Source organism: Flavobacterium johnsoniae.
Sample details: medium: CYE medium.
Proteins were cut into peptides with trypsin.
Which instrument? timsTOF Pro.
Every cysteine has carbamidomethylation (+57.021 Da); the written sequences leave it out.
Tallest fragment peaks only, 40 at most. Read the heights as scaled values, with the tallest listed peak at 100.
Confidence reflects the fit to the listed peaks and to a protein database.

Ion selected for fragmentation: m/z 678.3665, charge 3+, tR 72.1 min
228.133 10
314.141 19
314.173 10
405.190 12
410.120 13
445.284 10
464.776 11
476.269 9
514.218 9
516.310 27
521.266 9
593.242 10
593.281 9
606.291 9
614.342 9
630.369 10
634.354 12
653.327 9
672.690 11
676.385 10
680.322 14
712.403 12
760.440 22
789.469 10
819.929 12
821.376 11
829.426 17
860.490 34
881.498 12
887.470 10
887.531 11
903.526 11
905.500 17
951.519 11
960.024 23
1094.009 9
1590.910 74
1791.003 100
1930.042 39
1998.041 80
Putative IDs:
1. NQAEALFLDKNISLISEK, probability 99%
Modifications: none; Theoretical neutral mass: 2032.0841 Da; Observed mass: 2032.078 Da; Stretches of unproven order: L6-F7, S13-L14, I15-K18
Assigned peaks: 228.133 internal NI, 314.141 b3, 314.173 internal EAL, 445.284 internal ALFL, 476.269 y4, 514.218 b5, 516.310 y9^2, 630.369 y11^2, 672.690 precursor-17^3, 676.385 y6, 760.440 y13^2, 789.469 y7, 860.490 y15^2, 887.470 b8, 903.526 y8, 951.519 y17-17^2, 960.024 y17^2, 1590.910 y14, 1791.003 y16